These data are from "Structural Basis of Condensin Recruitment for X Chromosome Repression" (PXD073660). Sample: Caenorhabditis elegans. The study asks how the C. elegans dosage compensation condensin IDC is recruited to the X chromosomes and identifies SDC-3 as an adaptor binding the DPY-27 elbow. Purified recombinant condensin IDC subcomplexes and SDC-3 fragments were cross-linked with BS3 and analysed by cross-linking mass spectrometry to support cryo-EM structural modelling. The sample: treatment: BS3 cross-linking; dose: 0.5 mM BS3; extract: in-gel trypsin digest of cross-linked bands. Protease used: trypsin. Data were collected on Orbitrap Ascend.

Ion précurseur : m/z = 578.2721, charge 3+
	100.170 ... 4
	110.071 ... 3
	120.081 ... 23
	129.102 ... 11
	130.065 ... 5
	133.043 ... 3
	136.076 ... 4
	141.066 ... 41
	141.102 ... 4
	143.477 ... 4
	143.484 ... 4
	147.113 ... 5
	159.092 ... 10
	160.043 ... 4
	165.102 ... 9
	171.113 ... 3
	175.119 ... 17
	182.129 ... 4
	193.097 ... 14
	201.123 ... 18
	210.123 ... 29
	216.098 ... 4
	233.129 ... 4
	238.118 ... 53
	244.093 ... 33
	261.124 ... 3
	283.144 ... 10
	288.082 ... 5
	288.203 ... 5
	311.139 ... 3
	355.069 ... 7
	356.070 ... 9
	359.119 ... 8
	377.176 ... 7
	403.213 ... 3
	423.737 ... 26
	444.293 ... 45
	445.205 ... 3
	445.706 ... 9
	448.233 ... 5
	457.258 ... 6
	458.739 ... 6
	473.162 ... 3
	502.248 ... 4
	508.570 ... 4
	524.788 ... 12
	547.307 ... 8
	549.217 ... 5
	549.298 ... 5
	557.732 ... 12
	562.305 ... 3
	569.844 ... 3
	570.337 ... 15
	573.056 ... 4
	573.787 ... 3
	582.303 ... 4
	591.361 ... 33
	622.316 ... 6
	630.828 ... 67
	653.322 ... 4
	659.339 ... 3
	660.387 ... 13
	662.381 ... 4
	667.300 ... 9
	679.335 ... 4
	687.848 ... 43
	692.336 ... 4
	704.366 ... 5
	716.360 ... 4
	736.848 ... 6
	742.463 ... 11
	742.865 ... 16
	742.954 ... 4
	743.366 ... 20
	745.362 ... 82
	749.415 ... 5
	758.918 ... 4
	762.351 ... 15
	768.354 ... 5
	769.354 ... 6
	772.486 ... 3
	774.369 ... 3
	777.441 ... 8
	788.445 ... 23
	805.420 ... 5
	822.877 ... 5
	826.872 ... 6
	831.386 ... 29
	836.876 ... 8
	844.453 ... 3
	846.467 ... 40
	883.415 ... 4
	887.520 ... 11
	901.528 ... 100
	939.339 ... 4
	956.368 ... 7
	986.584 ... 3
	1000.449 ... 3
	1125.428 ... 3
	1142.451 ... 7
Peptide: AD(cam)DNPDRDWFGVIR [fairly confident]
PTMs: carbamidomethylation on D2; Molecular formula: C75H109N23O25; Monoisotopic mass: 1731.7965 Da; Mass error: -1.2 ppm; Bond coverage: 11 of 13; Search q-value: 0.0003; Species: Caenorhabditis elegans; Observed mass: 1731.794 Da
Ions assigned:
120.081: immonium F
159.092: immonium W
175.119: y1
216.098: a2
244.093: b2
288.203: y2
359.119: b3
444.293: y4
473.162: b4
524.788: y8 2+
573.787: y9-NH3 2+
582.303: y9 2+
591.361: y5
622.316: y10-NH3 2+
630.828: y10 2+
679.335: y11-NH3 2+
687.848: y11 2+
736.848: y12-NH3 2+
745.362: y12 2+
777.441: y6
822.877: y13-NH3 2+
831.386: y13 2+
939.339: b8-NH3
956.368: b8
1125.428: b9-NH3
1142.451: b9